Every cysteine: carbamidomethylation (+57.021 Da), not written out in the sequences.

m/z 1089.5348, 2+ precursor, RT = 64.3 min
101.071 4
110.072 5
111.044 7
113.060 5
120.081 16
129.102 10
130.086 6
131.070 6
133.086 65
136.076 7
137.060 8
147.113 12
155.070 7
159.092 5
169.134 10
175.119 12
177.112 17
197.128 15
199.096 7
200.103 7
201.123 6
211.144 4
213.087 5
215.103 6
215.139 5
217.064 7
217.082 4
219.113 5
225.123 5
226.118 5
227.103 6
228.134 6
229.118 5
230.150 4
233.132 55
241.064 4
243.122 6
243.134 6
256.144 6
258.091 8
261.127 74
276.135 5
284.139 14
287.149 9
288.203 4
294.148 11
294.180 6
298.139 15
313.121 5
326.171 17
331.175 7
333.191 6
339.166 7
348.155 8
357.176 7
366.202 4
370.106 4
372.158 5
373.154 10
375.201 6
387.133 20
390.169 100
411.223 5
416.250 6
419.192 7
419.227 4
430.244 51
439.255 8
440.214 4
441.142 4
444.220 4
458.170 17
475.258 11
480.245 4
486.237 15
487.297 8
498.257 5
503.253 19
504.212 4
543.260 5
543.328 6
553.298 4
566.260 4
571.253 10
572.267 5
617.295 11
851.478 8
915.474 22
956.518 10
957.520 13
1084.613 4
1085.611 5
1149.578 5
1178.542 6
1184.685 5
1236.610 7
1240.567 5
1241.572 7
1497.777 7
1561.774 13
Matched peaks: y1+ = 147.113, y2+ = 333.191, y3+ = 430.244, y4+ = 543.328, y7+ = 915.474, y9+ = 1149.578, y10+ = 1236.610, y13+ = 1561.774, b2+ = 261.127, b3+ = 390.169, b4+ = 503.253, b5+ = 617.295, y1-H2O+ = 129.102, y1-NH3+ = 130.086, y7-CH4SO+ = 851.478, y13-CH4SO+ = 1497.777, b2-CH4SO+ = 197.128, b3-CH4SO+ = 326.171, b3-H2O+ = 372.158, b4-CH4SO+ = 439.255, b5-CH4SO+ = 553.298, a2+ = 233.132, a4+ = 475.258, int. EIN-H2O = 339.166, int. EIN = 357.176, int. PQM[Oxidation] = 373.154, int. SSFP = 419.192, int. INPD = 440.214, int. PQM[Oxidation]I = 486.237, Q immonium = 101.071, F immonium = 120.081, W immonium = 159.092
Possible identities:
1. M[Oxidation]IEINPDLSSFPQM[Oxidation]IPWK 99%
Formula: C99H152N22O29S2; Theoretical neutral mass: 2177.0537 Da; Precursor mass error: +0.6 ppm; Cleavages seen: 11 of 17; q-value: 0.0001; Measured neutral mass: 2177.055 Da; Order not shown by the fragments: M1-I2, P6-L8, S10-F11, P12-M14

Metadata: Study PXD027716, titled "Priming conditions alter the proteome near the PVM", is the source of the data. Sample from Mus musculus. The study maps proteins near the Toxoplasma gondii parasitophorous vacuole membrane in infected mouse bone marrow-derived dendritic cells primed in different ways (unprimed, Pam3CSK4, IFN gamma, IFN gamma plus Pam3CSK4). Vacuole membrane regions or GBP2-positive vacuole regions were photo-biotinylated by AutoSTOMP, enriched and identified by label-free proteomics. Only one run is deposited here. Conditions of this sample: strain: T. gondii ME49 expressing GFP and luciferase; material: bone marrow-derived dendritic cells; treatment: Toxoplasma gondii infection; time: 2 h post-infection. The proteins underwent trypsin digestion. MS instrument: Q Exactive HF | fragmentation: HCD.